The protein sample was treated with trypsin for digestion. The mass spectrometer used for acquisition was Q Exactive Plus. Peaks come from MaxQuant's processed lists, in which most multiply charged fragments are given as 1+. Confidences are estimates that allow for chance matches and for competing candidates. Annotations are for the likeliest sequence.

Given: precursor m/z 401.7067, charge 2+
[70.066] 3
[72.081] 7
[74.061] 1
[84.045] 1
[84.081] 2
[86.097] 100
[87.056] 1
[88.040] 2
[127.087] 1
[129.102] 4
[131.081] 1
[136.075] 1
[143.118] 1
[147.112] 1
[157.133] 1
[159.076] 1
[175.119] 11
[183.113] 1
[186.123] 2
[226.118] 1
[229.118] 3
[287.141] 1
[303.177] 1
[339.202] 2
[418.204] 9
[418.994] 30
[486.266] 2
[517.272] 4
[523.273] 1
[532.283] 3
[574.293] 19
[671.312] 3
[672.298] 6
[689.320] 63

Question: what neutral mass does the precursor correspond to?
A neutral mass of 801.399 Da follows from (m/z − 1.00728) × 2.

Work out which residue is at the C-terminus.
Arginine, written R.

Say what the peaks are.
175.12 = y1; 418.20 = y3; 517.27 = y4; 574.29 = y5; 689.32 = y6; 229.12 = b2; 671.31 = y6-H2O; 672.30 = y6-NH3; 72.08 = immonium V; 84.05 = immonium E-H2O; 86.10 = immonium L/I; 87.06 = immonium N

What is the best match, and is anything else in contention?
LN[Deamidated]GVNER
Certainty: 0.99
Not ruled out: none in contention

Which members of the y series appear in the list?
y1, y3, y4, y5 and y6.

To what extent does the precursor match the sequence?
The calculated m/z is 401.7063, so the error is +1.0 ppm.

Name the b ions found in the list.
b2.